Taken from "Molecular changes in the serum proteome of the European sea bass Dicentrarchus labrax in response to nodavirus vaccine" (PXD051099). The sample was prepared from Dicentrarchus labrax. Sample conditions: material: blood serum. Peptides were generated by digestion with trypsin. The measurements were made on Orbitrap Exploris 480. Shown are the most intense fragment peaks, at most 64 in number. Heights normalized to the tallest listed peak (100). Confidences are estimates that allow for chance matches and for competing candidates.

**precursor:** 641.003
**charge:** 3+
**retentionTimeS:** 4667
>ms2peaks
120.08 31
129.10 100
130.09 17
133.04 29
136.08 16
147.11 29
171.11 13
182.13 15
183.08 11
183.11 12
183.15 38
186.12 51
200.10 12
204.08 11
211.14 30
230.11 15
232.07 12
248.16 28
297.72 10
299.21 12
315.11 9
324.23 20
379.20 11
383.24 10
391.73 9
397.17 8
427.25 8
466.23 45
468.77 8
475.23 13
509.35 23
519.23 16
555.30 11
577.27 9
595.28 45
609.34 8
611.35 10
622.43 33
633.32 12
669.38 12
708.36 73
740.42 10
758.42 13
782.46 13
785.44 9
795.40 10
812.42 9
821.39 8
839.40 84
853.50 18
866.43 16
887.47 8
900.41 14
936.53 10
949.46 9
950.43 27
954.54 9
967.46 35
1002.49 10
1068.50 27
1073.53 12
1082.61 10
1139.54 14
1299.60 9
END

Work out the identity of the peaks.
147.11 is y1 | 248.16 is y2 | 379.20 is y3 | 466.23 is y4 | 595.28 is y5 | 708.36 is y6 | 839.40 is y7 | 967.46 is y8 | 1068.50 is y9 | 1139.54 is y10 | 171.11 is b2 | 299.21 is b3 | 509.35 is b5 | 622.43 is b6 | 782.46 is b7 | 391.73 is b7^2 | 853.50 is b8 | 427.25 is b8^2 | 954.54 is b9 | 1082.61 is b10 | 129.10 is y1-18 | 130.09 is y1-17 | 577.27 is y5-18 | 821.39 is y7-18 | 949.46 is y8-18 | 950.43 is y8-17 | 475.23 is y8-18^2 | 936.53 is b9-18 | 468.77 is b9-18^2 | 183.15 is internal PI-28 | 186.12 is internal GK | 204.08 is internal C[+57.0215]A-28 | 211.14 is internal PI | 230.11 is internal TQ | 232.07 is internal C[+57.0215]A | 324.23 is internal PII | 555.30 is internal PIIC[+57.0215]A | 133.04 is Imm-C(cam)

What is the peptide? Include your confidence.
IGKPIIC[+57.0215]ATQMLESMTK
Match probability: 99%
Other contenders: -

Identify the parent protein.
Pyruvate kinase (A0A8C4F980), residues 336 to 352; number of other genes with the same peptide: 8.

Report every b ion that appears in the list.
b2, b3, b5, b6, b7, b8, b9 and b10.

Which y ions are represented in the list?
y1, y2, y3, y4, y5, y6, y7, y8, y9 and y10.